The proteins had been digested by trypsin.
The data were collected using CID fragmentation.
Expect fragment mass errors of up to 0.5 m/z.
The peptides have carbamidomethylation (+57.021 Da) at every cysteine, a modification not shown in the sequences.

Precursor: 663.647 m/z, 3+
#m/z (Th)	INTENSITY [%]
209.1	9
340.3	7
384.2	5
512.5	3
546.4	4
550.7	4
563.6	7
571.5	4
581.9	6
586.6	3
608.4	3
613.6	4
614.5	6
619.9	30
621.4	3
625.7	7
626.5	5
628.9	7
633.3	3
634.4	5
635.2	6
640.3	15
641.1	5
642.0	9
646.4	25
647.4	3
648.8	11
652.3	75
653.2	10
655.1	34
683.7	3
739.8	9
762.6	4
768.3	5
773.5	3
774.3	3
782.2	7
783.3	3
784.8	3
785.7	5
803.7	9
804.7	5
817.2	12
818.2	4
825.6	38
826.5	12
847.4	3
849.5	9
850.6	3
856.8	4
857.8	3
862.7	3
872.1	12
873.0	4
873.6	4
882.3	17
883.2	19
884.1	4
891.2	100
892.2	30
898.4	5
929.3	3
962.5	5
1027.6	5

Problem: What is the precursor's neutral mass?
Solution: M = (m/z − 1.00728) × 3 = 1987.919 Da.

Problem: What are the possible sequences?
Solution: {"AHMSTEQLEISHIQHNN": "secure, 99%"}

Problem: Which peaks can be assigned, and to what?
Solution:
384.2,y3
512.5,y4
762.6,y6
849.5,y7
962.5,y8
546.4,y9 2+
825.6,y14 2+
891.2,y15 2+
209.1,b2
340.3,b3
898.4,b8
1027.6,b9
614.5,b11 2+
739.8,b13 2+
803.7,b14 2+
872.1,b15 2+
929.3,b16 2+
619.9,b16 3+
882.3,y15-H2O 2+ or y15-NH3 2+
850.6,y7 13C